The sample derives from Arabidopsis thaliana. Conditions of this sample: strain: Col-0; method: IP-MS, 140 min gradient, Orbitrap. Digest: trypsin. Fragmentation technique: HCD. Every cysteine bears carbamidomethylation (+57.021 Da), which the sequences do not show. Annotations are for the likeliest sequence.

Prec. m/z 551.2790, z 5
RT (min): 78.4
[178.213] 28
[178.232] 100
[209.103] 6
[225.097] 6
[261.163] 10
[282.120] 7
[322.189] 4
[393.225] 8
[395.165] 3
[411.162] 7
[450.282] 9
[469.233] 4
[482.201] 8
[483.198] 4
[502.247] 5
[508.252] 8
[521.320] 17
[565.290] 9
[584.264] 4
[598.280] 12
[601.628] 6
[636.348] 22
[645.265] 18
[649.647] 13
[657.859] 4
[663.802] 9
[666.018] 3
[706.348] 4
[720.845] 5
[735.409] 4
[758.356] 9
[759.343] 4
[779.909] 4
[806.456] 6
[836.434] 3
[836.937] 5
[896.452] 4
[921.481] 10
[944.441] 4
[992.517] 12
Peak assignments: 450.282 = y3 +FRK, 521.320 = y4 +A, 261.163 = y4++, 636.348 = y5 +D, 735.409 = y6 +V, 806.456 = y7 +A, 921.481 = y8 +D, 992.517 = y9 +A, 565.290 = y10++ +H, 836.434 = y15++, 282.120 = b3 +SGH, 411.162 = b4 +E, 482.201 = b5 +A, 645.265 = b6 +Y, 758.356 = b7 +I, 944.441 = b9 +VS, 598.280 = b11++ +HN, 663.802 = b12++ +M, 649.647 = b18+++, 706.348 = b20+++ +AV, 896.452 = y16-NH3++, 209.103 = internal AH, 225.097 = internal SH, 322.189 = internal LAH, 393.225 = internal LAHA, 836.937 = y15++ iso1
Candidates, best first:
  SGHEAYIVSHNMLLAHADAVDAFRK, secure
Precursor error: +1.3 ppm
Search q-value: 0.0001
Residues whose order the peaks leave open: S1-H3, V8-S9, L13-A15, F23-K25